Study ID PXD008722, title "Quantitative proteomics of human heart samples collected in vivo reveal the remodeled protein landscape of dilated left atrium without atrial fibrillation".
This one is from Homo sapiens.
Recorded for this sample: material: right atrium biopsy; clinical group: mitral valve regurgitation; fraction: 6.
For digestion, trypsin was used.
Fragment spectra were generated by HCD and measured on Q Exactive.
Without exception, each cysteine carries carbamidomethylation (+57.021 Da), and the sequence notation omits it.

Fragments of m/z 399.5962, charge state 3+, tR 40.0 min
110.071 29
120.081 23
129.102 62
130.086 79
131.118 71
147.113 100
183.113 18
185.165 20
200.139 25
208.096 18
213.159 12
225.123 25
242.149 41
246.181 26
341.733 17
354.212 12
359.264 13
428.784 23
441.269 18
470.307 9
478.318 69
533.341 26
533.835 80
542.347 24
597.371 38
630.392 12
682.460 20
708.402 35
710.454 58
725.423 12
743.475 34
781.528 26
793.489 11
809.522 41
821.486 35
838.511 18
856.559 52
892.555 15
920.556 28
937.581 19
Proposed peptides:
1) LQVLLRDIVK (prob. 0.99)
Monoisotopic mass: 1195.7652 Da; Precursor mass error: +1.3 ppm; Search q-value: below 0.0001; Protein: Cytoplasmic dynein 1 heavy chain 1 (DYNC1H1, Q14204); Residues: 430-439; Taxon: Homo sapiens; Precursor neutral mass: 1195.767 Da; Stretches of unproven order: R6-D7
Labelled peaks:
y1 147.113
y9-NH3^2+ 533.835
y1-NH3 130.086
y8^2+ 478.318
y1-H2O 129.102
y7 856.559
b2 242.149
b7-NH3 821.486
y6 743.475
y9-H2O^2+ 533.341
y2 246.181
b2-NH3 225.123
y9^2+ 542.347
y7^2+ 428.784
internal VL-CO 185.165
b7 838.511
y3 359.264
internal VL 213.159
y5 630.392